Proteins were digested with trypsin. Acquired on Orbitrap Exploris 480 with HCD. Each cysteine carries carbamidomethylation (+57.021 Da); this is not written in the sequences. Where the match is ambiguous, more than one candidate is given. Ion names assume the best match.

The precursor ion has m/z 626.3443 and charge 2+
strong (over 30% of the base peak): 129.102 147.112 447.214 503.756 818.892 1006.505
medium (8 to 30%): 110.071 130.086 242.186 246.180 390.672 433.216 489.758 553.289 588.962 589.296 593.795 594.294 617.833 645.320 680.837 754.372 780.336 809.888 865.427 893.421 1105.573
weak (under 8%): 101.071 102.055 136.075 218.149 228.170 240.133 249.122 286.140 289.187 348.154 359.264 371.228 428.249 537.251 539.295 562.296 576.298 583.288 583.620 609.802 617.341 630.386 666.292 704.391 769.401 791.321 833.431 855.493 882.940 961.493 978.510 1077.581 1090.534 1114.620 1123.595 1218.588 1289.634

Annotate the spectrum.
| m/z | ion |
|---|---|
| 102.055 | Imm-E |
| 110.071 | Imm-H |
| 129.102 | y1-H2O |
| 130.086 | y1-NH3 |
| 147.112 | y1 |
| 228.170 | y2-H2O |
| 246.180 | y2 |
| 359.264 | y3 |
| 390.672 | b7^2+ |
| 447.214 | b8^2+ |
| 503.756 | b9^2+ |
| 537.251 | b5 |
| 553.289 | b10^2+ |
| 617.341 | precursor-H2O^2+ |
| 617.833 | precursor-NH3^2+ |
| 666.292 | b6 |
| 780.336 | b7 |
| 865.427 | a8 |
| 893.421 | b8 |
| 978.510 | a9 |
| 1006.505 | b9 |
| 1077.581 | a10 |
| 1105.573 | b10 |
| 1114.620 | y10 |

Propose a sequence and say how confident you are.
HGARDENILVK
How sure: 0.99
Probably co-isolated: IKEFAAQEQEKSAEAAK, 3+, precursor 626.66. Ions: y2 218.149, b2 242.186, y3 289.187, b3 371.228, y6 576.298, y7 704.391, y8 833.431, y9 961.493, y10 1090.534, y11 1218.588, y12 1289.634